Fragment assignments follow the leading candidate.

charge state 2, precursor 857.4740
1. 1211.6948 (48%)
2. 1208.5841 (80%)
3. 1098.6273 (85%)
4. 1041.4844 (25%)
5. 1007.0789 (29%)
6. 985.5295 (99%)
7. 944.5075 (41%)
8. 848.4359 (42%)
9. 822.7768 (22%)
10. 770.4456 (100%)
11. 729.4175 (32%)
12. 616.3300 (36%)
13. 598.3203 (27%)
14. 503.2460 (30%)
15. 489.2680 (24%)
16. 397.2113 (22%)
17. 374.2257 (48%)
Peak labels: y5 (489.2680), y8 (770.4456), y10 (985.5295), y11 (1098.6273), y12 (1211.6948), b5 (503.2460), b6 (616.3300), b7 (729.4175), b9 (944.5075), b6-H2O (598.3203), internal PLAD (397.2113)
Proposed sequence: TTGDKILSQPLADIGGK
How sure: high, 90%
PTMs: none
Elemental formula: C74H128N20O26
Theoretical neutral mass: 1712.9309 Da
Mass error: +1.5 ppm
Explained intensity: 69%
Bonds covered: 5 of 16
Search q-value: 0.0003
Precursor neutral mass: 1712.933 Da
Residues whose order the peaks leave open: T1-K5, S8-Q9, P10-A12, D13-K17

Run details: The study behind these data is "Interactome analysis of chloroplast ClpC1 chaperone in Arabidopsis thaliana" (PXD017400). The sample was prepared from Arabidopsis thaliana. The sample: material: rosette leaf, StrepTactin affinity eluate. Proteins were proteolysed with trypsin. Instrument = Q Exactive.